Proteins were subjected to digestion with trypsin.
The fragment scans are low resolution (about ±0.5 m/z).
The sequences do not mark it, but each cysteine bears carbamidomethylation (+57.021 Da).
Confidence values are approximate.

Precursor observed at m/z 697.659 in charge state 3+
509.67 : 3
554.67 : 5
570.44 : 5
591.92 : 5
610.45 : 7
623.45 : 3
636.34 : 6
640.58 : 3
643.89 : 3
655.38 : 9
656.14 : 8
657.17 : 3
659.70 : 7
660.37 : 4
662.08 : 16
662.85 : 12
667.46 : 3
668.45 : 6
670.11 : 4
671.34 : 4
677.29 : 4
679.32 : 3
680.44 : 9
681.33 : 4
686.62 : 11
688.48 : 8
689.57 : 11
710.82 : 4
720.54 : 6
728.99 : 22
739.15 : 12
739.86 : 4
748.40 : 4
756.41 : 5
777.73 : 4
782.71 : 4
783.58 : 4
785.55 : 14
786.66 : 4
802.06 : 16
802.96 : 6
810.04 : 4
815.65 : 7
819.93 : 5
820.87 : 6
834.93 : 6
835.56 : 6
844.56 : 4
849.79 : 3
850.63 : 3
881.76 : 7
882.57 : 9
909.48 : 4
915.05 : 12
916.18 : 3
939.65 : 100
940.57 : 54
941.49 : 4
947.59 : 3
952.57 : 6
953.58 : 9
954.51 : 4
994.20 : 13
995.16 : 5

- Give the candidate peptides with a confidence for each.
  1) NVDCYEMARPVPENLQR | 90%

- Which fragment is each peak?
  y6 756.41, y13^2+ 802.06, y15^2+ 939.65, y8 952.57

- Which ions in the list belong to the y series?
  y6, y8, y13 and y15.

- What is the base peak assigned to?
  The peak at m/z 939.65 comes from y15^2+, that is, the last 15 residues (DCYEMARPVPENLQR), charge 2+.

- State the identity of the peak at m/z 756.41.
  That's y6 at m/z 756.41, in other words the last 6 residues (PENLQR), charge 1+.